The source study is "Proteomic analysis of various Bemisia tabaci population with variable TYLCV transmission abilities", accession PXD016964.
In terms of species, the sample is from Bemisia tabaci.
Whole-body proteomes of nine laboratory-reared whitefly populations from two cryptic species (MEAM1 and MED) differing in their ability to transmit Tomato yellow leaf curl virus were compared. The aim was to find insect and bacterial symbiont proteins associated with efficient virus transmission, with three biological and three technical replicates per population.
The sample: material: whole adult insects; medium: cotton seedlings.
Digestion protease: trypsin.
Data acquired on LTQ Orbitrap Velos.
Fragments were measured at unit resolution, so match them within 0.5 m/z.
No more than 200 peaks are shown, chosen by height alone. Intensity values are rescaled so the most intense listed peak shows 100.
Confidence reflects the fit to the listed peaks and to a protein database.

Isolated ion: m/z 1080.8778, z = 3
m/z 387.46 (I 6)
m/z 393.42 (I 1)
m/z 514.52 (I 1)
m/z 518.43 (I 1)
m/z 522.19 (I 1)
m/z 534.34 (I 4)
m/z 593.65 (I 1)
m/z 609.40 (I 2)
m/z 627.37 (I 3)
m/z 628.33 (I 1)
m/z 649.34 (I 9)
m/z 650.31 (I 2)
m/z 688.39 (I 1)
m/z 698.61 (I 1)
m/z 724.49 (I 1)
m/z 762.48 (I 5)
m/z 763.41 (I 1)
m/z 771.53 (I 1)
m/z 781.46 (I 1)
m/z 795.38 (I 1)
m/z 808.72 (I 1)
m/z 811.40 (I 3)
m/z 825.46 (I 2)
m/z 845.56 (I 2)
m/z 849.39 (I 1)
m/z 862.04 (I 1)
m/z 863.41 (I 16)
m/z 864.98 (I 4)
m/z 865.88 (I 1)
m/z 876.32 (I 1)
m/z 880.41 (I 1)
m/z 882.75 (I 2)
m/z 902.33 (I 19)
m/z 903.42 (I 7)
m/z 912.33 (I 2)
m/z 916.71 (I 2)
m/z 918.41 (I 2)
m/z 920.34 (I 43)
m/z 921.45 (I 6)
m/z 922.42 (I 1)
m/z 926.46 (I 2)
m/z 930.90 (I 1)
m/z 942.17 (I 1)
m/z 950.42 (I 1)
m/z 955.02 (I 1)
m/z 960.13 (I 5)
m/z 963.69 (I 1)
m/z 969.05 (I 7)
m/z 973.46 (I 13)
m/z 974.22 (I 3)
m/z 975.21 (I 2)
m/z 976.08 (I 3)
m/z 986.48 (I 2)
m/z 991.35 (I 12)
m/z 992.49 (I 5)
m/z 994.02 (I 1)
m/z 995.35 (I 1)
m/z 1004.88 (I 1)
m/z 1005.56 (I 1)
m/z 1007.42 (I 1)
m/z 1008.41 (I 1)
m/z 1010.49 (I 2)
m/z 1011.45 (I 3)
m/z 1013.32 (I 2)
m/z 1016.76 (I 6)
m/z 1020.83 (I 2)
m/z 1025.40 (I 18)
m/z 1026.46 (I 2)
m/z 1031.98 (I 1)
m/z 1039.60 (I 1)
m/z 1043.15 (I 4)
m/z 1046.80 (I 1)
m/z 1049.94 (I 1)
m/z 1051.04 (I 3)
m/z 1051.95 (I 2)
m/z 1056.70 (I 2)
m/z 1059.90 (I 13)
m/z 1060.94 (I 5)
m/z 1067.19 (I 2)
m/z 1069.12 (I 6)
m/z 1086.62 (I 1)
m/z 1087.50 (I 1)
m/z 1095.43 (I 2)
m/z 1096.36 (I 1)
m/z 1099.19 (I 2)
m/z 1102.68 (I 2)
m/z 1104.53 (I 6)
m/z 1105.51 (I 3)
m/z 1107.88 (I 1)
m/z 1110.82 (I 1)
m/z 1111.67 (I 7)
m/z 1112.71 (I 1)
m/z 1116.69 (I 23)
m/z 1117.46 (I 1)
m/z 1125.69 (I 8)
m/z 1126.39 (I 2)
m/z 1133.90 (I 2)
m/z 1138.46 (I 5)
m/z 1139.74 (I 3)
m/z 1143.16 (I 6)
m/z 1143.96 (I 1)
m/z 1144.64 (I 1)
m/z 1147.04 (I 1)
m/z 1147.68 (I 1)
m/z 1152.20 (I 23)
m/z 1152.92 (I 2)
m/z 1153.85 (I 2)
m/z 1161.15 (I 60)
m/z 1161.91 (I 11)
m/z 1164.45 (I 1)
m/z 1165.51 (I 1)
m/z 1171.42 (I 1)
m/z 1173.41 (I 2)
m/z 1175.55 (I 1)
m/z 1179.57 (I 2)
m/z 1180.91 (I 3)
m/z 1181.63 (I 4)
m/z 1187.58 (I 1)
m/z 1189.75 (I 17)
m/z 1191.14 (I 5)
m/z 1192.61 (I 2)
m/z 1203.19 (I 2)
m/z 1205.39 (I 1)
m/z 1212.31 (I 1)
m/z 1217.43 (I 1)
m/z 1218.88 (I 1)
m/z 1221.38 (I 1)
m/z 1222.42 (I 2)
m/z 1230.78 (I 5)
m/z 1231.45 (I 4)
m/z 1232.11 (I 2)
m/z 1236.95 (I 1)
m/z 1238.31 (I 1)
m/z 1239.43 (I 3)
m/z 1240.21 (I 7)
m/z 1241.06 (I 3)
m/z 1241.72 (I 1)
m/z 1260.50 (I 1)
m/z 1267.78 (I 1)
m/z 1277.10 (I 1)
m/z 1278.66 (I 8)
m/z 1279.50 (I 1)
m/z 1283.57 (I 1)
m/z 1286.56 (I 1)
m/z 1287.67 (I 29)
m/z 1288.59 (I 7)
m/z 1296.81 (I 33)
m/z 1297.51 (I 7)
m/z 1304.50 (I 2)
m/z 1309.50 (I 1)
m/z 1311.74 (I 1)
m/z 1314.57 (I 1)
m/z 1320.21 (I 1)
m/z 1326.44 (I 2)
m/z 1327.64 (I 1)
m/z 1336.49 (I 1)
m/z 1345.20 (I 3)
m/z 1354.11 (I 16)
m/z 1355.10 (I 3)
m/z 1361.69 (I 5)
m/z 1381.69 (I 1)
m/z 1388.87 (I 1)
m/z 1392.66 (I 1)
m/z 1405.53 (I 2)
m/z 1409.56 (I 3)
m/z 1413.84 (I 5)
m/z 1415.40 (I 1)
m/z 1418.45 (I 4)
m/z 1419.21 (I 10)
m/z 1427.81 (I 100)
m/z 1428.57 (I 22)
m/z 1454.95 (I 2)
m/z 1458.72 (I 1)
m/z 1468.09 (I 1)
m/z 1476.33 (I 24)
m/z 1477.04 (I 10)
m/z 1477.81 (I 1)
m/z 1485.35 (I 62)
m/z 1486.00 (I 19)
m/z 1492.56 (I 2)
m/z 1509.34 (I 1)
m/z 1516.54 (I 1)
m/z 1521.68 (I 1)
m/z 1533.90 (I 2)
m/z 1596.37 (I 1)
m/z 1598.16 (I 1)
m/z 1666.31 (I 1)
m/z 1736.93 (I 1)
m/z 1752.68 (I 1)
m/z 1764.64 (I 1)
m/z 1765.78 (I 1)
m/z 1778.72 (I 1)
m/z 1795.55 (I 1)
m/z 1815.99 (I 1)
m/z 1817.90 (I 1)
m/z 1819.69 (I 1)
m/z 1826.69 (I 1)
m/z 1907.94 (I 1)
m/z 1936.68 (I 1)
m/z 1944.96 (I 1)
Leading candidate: NDANPATHAFVTSPELVTALSIAGTLDFDPR (0.99)
PTMs: none
Chemical formula: C143H222N38O48
Calculated mass: 3239.6099 Da
Error: +0.5 ppm
Backbone bonds with an ion: 15 of 30
Neutral mass: 3239.612 Da
Peak labels:
534.34 → y_4
649.34 → y_5
762.48 → y_6
863.41 → y_7
920.34 → y_8
991.35 → y_9
1104.53 → y_10
1304.50 → y_12
1413.84 → y_27^2
1138.46 → b_11
1239.43 → b_12
1326.44 → b_13
969.05 → b_19^2
1025.40 → b_20^2
1069.12 → b_21^2
1125.69 → b_22^2
1161.15 → b_23^2
1189.75 → b_24^2
1240.21 → b_25^2
1296.81 → b_26^2
1354.11 → b_27^2
1427.81 → b_28^2
1485.35 → b_29^2
902.33 → y_8-H2O
973.46 → y_9-H2O
1059.90 → b_21-H2O^2
1116.69 → b_22-H2O^2
1152.20 → b_23-H2O^2
1345.20 → b_27-H2O^2
1476.33 → b_29-H2O^2
1011.45 → a_10
1287.67 → b_26-H2O^2 or y_12-NH3
1419.21 → b_28-NH3^2 or b_28-H2O^2
1477.04 → b_29-NH3^2 or y_14
650.31 → y_5 iso1
763.41 → y_6 iso1
921.45 → y_8 iso1
992.49 → y_9 iso1
1105.51 → y_10 iso1
1327.64 → b_13 iso1